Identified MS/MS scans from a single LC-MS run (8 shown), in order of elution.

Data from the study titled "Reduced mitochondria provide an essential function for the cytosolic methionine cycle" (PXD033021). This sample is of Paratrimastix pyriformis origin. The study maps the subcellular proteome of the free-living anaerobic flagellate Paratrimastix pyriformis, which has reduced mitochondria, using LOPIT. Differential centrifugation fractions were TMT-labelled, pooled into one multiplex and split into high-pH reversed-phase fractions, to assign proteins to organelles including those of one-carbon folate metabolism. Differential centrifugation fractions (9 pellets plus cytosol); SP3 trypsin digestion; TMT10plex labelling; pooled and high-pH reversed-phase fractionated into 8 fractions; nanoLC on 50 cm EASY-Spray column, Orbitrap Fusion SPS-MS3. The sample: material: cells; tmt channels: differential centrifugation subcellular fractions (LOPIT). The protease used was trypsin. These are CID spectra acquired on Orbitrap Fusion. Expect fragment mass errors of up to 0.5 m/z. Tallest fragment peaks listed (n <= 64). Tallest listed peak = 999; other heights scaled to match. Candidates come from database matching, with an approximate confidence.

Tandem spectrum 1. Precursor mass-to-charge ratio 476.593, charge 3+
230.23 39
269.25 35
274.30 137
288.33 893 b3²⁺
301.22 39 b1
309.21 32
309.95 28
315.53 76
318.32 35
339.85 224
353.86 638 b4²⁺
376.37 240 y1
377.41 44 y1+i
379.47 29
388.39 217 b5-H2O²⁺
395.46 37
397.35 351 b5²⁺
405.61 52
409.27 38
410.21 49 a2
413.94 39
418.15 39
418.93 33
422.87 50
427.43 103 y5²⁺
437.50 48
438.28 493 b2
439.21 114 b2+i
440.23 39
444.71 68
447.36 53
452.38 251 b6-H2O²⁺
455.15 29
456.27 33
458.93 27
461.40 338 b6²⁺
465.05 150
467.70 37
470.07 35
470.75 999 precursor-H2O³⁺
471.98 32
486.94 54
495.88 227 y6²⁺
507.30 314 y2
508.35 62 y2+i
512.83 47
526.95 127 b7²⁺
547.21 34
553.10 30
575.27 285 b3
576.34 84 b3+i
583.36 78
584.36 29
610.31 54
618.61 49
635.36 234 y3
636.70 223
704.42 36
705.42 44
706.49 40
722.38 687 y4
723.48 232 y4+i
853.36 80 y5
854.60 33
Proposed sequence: [TMT6plex]-AHHMSQMK[TMT6plex]
Confidence in the match: almost certain, 99%
Elemental formula: C55[13C]8H104N16[15N]2O15S2 | Stretches of unproven order: none

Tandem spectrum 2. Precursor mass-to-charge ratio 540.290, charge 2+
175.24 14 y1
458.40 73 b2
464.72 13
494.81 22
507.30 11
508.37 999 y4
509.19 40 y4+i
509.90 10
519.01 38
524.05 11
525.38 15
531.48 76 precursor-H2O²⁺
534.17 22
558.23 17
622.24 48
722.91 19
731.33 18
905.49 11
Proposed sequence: [TMT6plex]-LDNM[Oxidation]SVR
Confidence in the match: highly likely, 95%
Elemental formula: C41[13C]4H79N12[15N]O15S | Stretches of unproven order: L1-D2, M4-V6

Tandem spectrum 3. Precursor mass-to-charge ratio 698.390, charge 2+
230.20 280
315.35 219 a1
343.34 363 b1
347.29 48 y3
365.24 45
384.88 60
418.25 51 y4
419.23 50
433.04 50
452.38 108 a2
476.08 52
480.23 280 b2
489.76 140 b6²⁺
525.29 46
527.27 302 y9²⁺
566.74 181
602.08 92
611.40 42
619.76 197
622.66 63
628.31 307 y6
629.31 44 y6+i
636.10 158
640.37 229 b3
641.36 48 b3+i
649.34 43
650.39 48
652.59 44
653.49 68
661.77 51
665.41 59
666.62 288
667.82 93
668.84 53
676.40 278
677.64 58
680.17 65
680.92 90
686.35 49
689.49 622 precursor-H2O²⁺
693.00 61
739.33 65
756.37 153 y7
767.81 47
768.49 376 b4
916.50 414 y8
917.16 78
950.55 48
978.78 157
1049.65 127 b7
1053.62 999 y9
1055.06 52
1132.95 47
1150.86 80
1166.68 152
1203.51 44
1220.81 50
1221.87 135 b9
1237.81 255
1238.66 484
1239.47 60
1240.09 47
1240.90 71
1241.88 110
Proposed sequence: [TMT6plex]-LHC[Carbamidomethyl]QPLATAR
Confidence in the match: almost certain, 99%
Elemental formula: C57[13C]4H103N18[15N]O16S | Stretches of unproven order: P5-L6, T8-A9

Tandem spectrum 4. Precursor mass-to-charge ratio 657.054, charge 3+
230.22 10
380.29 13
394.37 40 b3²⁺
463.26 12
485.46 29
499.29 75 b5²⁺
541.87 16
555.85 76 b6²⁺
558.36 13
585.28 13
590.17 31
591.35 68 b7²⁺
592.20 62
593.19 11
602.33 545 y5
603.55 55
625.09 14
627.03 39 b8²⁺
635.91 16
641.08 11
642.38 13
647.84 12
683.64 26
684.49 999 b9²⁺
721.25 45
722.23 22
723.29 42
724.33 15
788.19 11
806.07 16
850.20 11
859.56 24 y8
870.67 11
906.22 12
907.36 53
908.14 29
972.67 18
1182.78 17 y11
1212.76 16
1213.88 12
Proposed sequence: [TMT6plex]-EAK[TMT6plex]PIIAADPTTQR
Confidence in the match: almost certain, 99%
Elemental formula: C81[13C]8H151N21[15N]2O26 | Stretches of unproven order: E1-K3, P4-I5, P10-R14

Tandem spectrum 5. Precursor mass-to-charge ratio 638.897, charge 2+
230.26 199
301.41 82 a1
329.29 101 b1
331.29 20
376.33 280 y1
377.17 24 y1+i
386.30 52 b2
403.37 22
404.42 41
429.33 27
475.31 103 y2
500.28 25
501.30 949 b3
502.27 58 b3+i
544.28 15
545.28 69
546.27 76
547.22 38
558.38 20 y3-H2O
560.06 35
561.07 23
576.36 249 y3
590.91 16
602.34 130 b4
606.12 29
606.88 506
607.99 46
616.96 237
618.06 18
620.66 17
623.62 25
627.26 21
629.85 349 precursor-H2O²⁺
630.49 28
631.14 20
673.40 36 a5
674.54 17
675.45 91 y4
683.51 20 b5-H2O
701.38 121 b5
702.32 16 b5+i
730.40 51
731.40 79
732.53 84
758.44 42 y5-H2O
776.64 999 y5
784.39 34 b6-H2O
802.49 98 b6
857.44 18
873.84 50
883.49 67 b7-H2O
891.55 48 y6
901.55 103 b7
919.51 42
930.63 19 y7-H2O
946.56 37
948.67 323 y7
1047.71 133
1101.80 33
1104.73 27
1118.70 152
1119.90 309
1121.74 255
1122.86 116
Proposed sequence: [TMT6plex]-VGDTVTVK[TMT6plex]
Confidence in the match: almost certain, 99%
Elemental formula: C51[13C]8H103N11[15N]2O17 | Stretches of unproven order: none

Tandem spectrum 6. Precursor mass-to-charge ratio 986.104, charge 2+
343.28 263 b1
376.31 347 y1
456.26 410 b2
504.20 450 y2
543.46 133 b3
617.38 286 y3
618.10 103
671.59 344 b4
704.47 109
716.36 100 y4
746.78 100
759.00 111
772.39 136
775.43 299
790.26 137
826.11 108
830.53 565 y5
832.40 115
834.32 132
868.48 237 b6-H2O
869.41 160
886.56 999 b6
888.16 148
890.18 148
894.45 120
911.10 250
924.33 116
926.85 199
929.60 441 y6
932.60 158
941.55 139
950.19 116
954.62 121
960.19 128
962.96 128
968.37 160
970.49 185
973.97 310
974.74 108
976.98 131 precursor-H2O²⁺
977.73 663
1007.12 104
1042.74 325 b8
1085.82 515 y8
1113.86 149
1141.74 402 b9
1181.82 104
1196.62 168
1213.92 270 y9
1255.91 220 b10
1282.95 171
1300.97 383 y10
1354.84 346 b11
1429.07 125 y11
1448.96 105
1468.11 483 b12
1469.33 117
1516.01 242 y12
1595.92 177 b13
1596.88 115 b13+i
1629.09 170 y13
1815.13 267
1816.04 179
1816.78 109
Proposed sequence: [TMT6plex]-LLSQSQVGVNVIQK[TMT6plex]
Confidence in the match: almost certain, 99%
Elemental formula: C82[13C]8H157N21[15N]2O25 | Stretches of unproven order: V7-G8

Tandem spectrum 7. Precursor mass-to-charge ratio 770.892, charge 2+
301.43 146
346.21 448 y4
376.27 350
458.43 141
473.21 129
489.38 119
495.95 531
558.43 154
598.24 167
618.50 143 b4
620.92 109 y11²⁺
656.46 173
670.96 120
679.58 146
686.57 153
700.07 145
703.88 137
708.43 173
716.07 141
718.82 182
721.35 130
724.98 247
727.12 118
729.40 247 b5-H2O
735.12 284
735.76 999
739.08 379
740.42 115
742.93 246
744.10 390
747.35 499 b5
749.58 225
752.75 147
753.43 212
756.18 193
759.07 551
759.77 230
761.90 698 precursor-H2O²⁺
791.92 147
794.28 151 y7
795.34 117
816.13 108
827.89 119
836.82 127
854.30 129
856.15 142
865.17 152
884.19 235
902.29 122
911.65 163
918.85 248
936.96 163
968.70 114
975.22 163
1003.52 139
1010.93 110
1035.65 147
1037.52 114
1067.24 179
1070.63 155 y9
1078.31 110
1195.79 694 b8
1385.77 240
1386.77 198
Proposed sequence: [TMT6plex]-AGLFEFWDGGGR
Confidence in the match: highly likely, 90%
Elemental formula: C69[13C]4H102N17[15N]O19 | Stretches of unproven order: G2-L3, F6-D8, G9-R12

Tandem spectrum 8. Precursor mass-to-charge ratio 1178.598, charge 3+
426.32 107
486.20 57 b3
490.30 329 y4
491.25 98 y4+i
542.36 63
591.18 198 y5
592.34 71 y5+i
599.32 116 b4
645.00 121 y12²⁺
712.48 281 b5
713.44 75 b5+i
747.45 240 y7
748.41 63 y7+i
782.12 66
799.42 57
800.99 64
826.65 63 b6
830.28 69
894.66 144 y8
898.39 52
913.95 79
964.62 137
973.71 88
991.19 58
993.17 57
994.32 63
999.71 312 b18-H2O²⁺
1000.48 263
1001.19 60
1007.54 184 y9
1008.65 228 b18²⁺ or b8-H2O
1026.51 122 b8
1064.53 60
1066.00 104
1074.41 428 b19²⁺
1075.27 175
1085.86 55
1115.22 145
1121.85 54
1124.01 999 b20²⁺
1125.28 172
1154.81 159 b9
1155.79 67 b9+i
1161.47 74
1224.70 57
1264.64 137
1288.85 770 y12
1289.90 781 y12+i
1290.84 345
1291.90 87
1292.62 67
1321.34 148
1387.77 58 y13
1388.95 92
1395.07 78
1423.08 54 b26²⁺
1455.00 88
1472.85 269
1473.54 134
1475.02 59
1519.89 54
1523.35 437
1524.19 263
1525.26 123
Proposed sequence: [TMT6plex]-GAQLINAEQGGGQC[Carbamidomethyl]TETAMVPAILFGVTPAM[Oxidation]R
Confidence in the match: highly likely, 90%
Elemental formula: C148[13C]4H250N41[15N]O48S3 | Stretches of unproven order: G1-Q3, A7-E8, G10-M19, P21-I23, P29-R32